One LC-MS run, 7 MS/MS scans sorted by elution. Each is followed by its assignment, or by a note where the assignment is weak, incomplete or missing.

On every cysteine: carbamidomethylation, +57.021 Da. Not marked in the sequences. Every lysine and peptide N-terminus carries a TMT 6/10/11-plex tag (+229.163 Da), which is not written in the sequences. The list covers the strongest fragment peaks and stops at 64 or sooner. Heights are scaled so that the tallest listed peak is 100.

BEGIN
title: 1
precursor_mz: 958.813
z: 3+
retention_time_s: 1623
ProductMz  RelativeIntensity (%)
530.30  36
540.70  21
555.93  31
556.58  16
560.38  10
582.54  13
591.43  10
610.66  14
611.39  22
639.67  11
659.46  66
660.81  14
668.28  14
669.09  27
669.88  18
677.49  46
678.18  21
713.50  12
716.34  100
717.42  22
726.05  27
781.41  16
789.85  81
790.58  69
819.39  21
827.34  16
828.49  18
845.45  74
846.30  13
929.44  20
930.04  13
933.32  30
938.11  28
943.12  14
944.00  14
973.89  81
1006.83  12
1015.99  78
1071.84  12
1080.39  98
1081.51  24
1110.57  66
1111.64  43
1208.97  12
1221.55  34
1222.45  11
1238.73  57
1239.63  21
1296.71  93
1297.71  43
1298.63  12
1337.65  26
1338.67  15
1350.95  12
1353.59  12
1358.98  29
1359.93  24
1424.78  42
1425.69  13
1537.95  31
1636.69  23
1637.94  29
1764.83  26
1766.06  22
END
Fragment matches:
mz,ion
530.30,y3 +D(-18.01)GK
716.34,y4 +W
845.45,y5 +E
1110.57,y7 +HQ
555.93,y7++
1238.73,y8 +Q
1337.65,y9 +V
726.05,y10++ +L
789.85,y12++ +GA
1208.97,y19++
560.38,b3 +TQT
659.46,b4 +V
819.39,b5 +C
933.32,b6 +N
1296.71,b9 +FTD
1353.59,b10 +G
677.49,b10++
1424.78,b11 +A
1537.95,b12 +L
1636.69,b13 +V
1764.83,b14 +Q
1015.99,b16++ +HQ
1221.55,b19++ +EWD(-18.01)
828.49,y5-NH3
1080.39,b17++ or b7
717.42,y4 M+1
846.30,y5 M+1
1111.64,y7 M+1
1239.63,y8 M+1
1297.71,b9 M+1
1338.67,y9 M+1
1425.69,b11 M+1
Candidate sequences: {"TQTVCNFTDGALVQHQEWD(-18.01)GK": "fairly high, 85%"}
Cleavages seen: 15 of 20

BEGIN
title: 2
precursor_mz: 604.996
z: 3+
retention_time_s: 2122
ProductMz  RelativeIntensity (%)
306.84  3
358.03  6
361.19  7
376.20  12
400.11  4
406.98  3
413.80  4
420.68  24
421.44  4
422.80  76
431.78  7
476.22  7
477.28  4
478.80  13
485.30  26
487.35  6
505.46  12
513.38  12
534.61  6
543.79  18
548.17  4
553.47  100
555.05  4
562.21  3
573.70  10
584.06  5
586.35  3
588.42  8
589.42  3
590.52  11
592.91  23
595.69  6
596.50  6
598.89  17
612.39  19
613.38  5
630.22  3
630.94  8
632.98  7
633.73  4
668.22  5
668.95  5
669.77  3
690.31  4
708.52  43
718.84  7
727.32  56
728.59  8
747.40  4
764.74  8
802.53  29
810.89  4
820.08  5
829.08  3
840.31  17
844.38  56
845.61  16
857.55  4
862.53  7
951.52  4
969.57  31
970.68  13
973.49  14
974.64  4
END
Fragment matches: nothing assigned
Candidate sequences: no peptide assigned

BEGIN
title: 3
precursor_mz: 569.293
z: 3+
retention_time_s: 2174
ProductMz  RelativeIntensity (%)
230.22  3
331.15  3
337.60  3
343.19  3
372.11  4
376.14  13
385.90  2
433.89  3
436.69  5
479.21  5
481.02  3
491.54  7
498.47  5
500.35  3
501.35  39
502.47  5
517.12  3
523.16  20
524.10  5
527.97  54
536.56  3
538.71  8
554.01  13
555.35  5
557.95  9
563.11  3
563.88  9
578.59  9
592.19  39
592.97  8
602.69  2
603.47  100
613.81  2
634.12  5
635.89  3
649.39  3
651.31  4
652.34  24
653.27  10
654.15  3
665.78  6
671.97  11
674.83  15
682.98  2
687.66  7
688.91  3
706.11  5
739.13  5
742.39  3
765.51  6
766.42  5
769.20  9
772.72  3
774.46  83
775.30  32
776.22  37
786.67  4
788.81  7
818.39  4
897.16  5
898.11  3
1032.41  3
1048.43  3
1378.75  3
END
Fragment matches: nothing assigned
Candidate sequences: unknown

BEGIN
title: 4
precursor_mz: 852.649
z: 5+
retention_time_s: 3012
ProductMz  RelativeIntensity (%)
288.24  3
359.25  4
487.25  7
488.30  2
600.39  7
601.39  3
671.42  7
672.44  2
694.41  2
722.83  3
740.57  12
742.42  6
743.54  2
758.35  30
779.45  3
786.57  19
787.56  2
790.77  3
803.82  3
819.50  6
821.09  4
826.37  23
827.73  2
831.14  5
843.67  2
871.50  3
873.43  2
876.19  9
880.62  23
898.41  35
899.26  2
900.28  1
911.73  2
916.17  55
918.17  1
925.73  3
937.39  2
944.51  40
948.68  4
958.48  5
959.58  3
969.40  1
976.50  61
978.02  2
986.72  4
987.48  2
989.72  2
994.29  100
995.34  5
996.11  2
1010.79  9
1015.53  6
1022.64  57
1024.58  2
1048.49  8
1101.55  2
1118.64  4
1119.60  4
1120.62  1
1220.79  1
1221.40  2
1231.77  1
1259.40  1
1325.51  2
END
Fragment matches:
mz,ion
288.24,y2 +IR
359.25,y3 +A
487.25,y4 +Q
600.39,y5 +L
671.42,y6 +A
742.42,y7 +A
871.50,y8 +E
958.48,y9 +S
1118.64,y10 +C
488.30,y4 M+1
601.39,y5 M+1
959.58,y9 M+1
1119.60,y10 M+1
Candidate sequences: {"KLADDVDLEQVANETHGHVGADLAALCSEAALQAIR": "fairly high, 90%"}
Cleavages seen: 9 of 35

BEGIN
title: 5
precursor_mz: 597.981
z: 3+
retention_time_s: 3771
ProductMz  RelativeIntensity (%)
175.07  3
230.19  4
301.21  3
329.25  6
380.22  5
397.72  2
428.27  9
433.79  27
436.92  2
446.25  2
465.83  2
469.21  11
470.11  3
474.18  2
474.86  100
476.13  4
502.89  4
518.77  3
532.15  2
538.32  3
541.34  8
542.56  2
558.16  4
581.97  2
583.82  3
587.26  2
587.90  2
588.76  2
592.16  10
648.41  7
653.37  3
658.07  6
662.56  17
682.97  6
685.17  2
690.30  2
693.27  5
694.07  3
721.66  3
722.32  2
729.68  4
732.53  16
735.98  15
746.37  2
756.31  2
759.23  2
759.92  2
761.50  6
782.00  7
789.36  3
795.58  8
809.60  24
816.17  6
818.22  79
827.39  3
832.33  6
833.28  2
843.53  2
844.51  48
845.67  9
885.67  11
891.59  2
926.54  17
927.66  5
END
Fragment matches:
mz,ion
175.07,y1 +R
469.21,y3 +FF
756.31,y6 +ASE
827.39,y7 +A
926.54,y8 +V
532.15,y9++ +D(+21.98)
682.97,y12++ +IGM
732.53,y13++ +V
329.25,b1 +V
428.27,b2 +V
541.34,b3 +I
433.79,b6++ +GMD(+21.98)
518.77,b8++ +VA
662.56,b11++ +ASE
735.98,b12++ +F
809.60,b13++ +F
301.21,a1
592.16,prec-H2O+++
470.11,y3 M+1
927.66,y8 M+1
Candidate sequences: {"VVIGMDVAASEFFR plus a sodium ion in place of a proton (+21.982 Da), site not determined": "fairly high, 90%"}

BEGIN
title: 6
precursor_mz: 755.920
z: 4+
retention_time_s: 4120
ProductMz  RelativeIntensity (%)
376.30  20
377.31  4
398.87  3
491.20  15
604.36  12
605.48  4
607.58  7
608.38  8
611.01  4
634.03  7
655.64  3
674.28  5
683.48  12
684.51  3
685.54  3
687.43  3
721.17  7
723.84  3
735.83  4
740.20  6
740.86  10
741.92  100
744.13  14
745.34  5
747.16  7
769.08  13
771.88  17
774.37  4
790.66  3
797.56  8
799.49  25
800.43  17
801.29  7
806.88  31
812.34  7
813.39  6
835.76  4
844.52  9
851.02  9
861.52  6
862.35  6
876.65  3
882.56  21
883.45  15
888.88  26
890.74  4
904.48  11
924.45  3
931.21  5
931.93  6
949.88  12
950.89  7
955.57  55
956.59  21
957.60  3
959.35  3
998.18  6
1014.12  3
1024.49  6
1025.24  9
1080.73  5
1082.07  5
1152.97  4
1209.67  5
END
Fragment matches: nothing assigned
Candidate sequences: no peptide assigned

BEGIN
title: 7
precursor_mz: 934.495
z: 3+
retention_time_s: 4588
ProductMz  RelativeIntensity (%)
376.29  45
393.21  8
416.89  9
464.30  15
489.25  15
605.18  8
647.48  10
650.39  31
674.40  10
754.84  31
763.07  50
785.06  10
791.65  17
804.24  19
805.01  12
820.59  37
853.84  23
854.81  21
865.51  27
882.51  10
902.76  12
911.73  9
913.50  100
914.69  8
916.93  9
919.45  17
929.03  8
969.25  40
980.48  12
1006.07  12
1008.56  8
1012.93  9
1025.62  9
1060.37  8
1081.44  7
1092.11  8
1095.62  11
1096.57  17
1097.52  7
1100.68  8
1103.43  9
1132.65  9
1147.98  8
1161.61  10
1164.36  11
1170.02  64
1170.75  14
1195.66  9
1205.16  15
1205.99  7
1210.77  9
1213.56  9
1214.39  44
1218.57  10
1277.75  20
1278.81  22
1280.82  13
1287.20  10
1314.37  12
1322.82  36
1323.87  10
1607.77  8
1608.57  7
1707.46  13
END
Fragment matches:
mz,ion
376.29,y1 +K
647.48,y4 +SLA
865.51,y6 +SM
980.48,y7 +D
1277.75,y10 +ALI
1006.07,y17++
1170.02,y20++ +PTE
1205.16,y21++ +A
393.21,b1 +Y
464.30,b2 +A
763.07,b12++
911.73,b15++ +ALI
969.25,b16++ +D
1012.93,b17++ +S
1213.56,b21++
Candidate sequences: {"YAPTEAQLNAVDALIDSMSLAK plus a sodium ion in place of a proton (+21.982 Da), site not determined": "low, 40%"}

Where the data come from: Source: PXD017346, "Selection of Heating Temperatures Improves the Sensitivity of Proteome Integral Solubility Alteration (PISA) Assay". The sample was taken from Homo sapiens. The study evaluates how the choice of heating temperatures affects the sensitivity of the proteome integral solubility alteration (PISA) thermal shift assay. Human cell line lysate was treated with a ligand (here 10 mM NAD) or control, heated at selected temperatures (52 and 54 °C), and the soluble fractions were compared by TMT-based quantitative proteomics. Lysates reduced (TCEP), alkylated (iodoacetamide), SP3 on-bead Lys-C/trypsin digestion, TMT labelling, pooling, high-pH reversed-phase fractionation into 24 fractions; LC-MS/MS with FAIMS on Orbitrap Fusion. Sample details: material: cell line lysate. The protein sample was treated with trypsin for digestion. Precursors were fragmented using CID; instrument: Orbitrap Fusion. MS2 resolution: low (0.5 m/z tolerance).